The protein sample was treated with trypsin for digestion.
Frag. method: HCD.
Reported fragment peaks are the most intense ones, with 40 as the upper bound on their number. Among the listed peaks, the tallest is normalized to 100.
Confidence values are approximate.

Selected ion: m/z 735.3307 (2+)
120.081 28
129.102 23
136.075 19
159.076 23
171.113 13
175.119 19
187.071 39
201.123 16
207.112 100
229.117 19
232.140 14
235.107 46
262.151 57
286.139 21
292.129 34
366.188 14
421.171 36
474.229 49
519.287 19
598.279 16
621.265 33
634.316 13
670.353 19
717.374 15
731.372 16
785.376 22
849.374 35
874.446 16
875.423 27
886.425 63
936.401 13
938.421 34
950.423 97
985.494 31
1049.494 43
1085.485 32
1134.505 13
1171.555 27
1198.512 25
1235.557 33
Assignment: SFGEVTDIM[Oxidation]PDSR
Certainty: 0.99
Mods: oxidation on M9
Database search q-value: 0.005
Stretches of unproven order: S1-F2, D7-I8, P10-D11
Fragment ions:
120.081 28 Imm-F
129.102 23 unassigned
136.075 19 unassigned
159.076 23 internal GE-28
171.113 13 unassigned
175.119 19 y1
187.071 39 internal GE
201.123 16 internal VT
207.112 100 a2
229.117 19 internal EV
232.140 14 unassigned
235.107 46 b2
262.151 57 y2
286.139 21 internal GEV
292.129 34 b3
366.188 14 unassigned
421.171 36 b4
474.229 49 y4
519.287 19 unassigned
598.279 16 unassigned
621.265 33 y5
634.316 13 unassigned
670.353 19 y6-64
717.374 15 unassigned
731.372 16 unassigned
785.376 22 y7-64
849.374 35 y7
874.446 16 unassigned
875.423 27 unassigned
886.425 63 y8-64
936.401 13 unassigned
938.421 34 unassigned
950.423 97 y8
985.494 31 y9-64
1049.494 43 y9
1085.485 32 unassigned
1134.505 13 unassigned
1171.555 27 y11-64
1198.512 25 unassigned
1235.557 33 y11